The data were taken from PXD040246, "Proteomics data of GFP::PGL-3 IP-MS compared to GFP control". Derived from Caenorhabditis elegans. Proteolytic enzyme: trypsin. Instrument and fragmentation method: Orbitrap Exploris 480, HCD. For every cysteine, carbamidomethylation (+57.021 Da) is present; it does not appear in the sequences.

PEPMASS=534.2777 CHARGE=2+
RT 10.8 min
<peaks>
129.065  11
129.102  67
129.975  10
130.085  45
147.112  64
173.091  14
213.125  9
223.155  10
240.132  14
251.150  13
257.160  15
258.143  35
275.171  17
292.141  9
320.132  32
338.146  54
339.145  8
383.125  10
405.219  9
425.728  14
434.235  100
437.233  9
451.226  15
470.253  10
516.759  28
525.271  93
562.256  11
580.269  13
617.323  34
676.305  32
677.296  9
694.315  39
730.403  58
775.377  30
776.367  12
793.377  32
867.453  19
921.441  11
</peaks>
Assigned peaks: 147.112 -> y1 +K; 275.171 -> y2 +Q; 617.323 -> y5 +ENV; 730.403 -> y6 +L; 867.453 -> y7 +H; 434.235 -> y7 2+; 338.146 -> b3 +EAH; 451.226 -> b4 +L; 580.269 -> b5 +E; 694.315 -> b6 +N; 793.377 -> b7 +V; 921.441 -> b8 +Q; 129.102 -> y1-H2O; 130.085 -> y1-NH3; 257.160 -> y2-H2O; 258.143 -> y2-NH3; 425.728 -> y7-NH3 2+; 320.132 -> b3-H2O; 562.256 -> b5-H2O; 676.305 -> b6-H2O; 677.296 -> b6-NH3; 339.145 -> b6-NH3 2+; 775.377 -> b7-H2O; 776.367 -> b7-NH3; 173.091 -> a2; 525.271 -> parent-H2O 2+; 223.155 -> internal HL-CO; 251.150 -> internal HL
Shortlist:
#1 EAHLENVQK (99%)
Elemental formula: C45H74N14O16
Monoisotopic mass: 1066.5407 Da
Error: +0.1 ppm
Backbone bonds with an ion: 7 of 8
Protein's organism: Caenorhabditis elegans
Measured neutral mass: 1066.541 Da
Order not shown by the fragments: E1-A2